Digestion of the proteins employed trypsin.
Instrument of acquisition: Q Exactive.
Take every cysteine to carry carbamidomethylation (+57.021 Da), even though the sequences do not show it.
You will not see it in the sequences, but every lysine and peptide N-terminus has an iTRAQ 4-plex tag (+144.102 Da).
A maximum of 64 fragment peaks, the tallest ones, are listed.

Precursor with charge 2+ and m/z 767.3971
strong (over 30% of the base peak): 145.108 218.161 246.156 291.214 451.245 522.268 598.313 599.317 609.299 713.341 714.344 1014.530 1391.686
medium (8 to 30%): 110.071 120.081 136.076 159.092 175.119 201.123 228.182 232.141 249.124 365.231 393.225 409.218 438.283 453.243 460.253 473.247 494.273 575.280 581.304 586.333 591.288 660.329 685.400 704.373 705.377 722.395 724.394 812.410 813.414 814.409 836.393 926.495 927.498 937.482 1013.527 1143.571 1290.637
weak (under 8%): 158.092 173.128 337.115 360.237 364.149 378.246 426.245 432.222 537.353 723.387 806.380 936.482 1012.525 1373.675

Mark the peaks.
291.214: y(1)+ +K
451.245: y(2)+ +C
598.313: y(3)+ +F
713.341: y(4)+ +D
812.410: y(5)+ +V
1012.525: y(7)+ +SL
246.156: b(1)+ +T
393.225: b(2)+ +F
522.268: b(3)+ +E
609.299: b(4)+ +S
936.482: b(7)+ +LVD
591.288: b(4)-H2O+
704.373: b(5)-H2O+
218.161: a(1)+
365.231: a(2)+
494.273: a(3)+
581.304: a(4)+
173.128: int SL-CO
201.123: int SL
364.149: int FES
120.081: imm(F)
145.108: cleaved tag

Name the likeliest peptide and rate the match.
TFESLVDFCK
Est. probability: 99%

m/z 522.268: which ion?
The peak at m/z 522.268 is the ion b(3)+, which here means the first 3 residues (TFE), charge 1+.

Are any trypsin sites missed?
No site was missed.

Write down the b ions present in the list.
b1, b2, b3, b4 and b7.